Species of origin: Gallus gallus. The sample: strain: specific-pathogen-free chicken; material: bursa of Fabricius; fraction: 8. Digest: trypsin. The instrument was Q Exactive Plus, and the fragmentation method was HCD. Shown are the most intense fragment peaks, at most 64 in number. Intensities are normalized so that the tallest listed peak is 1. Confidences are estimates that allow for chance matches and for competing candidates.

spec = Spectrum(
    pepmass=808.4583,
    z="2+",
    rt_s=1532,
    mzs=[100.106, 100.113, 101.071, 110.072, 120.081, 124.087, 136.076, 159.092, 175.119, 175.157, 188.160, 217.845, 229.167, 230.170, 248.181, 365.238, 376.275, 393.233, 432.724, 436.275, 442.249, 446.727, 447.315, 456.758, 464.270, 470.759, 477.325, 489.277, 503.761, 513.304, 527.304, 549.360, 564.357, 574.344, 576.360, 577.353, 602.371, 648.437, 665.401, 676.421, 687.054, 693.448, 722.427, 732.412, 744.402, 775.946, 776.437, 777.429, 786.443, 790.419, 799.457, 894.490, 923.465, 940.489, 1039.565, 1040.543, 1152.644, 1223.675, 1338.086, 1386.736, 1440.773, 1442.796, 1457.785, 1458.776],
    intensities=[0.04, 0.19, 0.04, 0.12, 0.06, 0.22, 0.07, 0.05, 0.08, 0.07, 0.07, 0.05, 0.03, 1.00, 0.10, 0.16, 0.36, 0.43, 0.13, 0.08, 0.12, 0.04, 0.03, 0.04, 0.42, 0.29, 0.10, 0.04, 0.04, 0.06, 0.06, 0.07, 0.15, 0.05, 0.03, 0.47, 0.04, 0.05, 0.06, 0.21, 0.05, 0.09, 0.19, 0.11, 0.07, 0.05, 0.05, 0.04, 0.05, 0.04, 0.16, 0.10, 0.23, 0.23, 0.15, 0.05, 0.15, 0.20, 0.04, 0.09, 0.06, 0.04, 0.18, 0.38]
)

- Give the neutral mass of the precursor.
  The value is 1614.902 Da, the product of (m/z − 1.00728) and 2.

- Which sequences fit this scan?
  (tmt)-YALVW(diox)GTSTK(tmt), probability 90%

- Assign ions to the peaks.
  136.076 imm(Y), 159.092 imm(W), 230.170 tag ion, 365.238 a1, 376.275 y1, 393.233 b1, 436.275 a2, 464.270 b2, 477.325 y2, 549.360 a3, 564.357 y3, 577.353 b3, 665.401 y4, 676.421 b4, 722.427 y5, 799.457 p-H2O(2+), 894.490 b5, 923.465 y6-NH3, 940.489 y6, 1039.565 y7, 1152.644 y8, 1223.675 y9

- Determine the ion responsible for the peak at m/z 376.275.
  For m/z 376.275, the assignment is y1: the last residue (K), charge 1+.

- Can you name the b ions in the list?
  b1, b2, b3, b4 and b5.